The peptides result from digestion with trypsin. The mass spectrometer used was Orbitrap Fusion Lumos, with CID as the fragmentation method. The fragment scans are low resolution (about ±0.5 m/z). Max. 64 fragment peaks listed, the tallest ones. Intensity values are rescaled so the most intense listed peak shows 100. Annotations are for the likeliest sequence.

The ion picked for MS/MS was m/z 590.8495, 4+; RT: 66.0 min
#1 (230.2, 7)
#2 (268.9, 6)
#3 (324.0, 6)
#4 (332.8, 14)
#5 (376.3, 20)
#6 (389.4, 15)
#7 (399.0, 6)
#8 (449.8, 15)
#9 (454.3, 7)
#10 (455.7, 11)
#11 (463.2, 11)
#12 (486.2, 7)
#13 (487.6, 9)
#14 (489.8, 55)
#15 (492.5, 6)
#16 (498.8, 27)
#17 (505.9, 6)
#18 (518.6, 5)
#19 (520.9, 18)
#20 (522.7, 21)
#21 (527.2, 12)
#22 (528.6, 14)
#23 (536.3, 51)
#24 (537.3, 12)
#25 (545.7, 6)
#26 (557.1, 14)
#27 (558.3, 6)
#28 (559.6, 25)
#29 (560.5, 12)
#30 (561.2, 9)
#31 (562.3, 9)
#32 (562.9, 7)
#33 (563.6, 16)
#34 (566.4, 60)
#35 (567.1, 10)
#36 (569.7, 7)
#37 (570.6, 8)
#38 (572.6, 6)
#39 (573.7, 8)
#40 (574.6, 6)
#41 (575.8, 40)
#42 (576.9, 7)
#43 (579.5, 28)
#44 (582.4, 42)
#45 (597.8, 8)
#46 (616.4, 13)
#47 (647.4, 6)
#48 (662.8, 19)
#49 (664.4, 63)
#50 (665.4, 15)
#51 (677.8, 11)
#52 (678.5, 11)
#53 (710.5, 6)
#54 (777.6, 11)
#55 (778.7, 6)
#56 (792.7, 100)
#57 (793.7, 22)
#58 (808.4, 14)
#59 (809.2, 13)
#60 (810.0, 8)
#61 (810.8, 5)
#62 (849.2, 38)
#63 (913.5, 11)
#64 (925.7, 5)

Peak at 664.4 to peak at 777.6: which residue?
With a residue mass of 113.1, leucine or isoleucine (L/I) matches the gap of 113.2.

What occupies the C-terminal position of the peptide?
Residue: lysine (K).

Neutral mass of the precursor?
The neutral mass is 2359.369 Da, from (m/z − 1.00728) × 4.

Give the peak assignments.
y1 376.3
y2 536.3
y2++ 268.9
y3 664.4
y3++ 332.8
y4 777.6
y4++ 389.4
b6++ 505.9
b8++ 597.8
b9++ 677.8
b11++ 792.7
b12++ 849.2
b13++ 913.5
y3-NH3 647.4
y2 13C 537.3
y3 13C 665.4
y4 13C 778.7

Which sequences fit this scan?
[TMT6plex]-VK[TMT6plex]PGAVIAC[Carbamidomethyl]TQIQC[Carbamidomethyl]K[TMT6plex] [firm, 99%]

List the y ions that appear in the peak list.
y1, y2, y3 and y4.

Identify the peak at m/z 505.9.
It is b6++ at m/z 505.9: the first 6 residues (VKPGAV), charge 2+.

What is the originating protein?
DNA-directed RNA polymerase subunit beta' (rpoC2, Q31N15), residues 863 to 877; the same sequence is also encoded elsewhere (other genes: 1).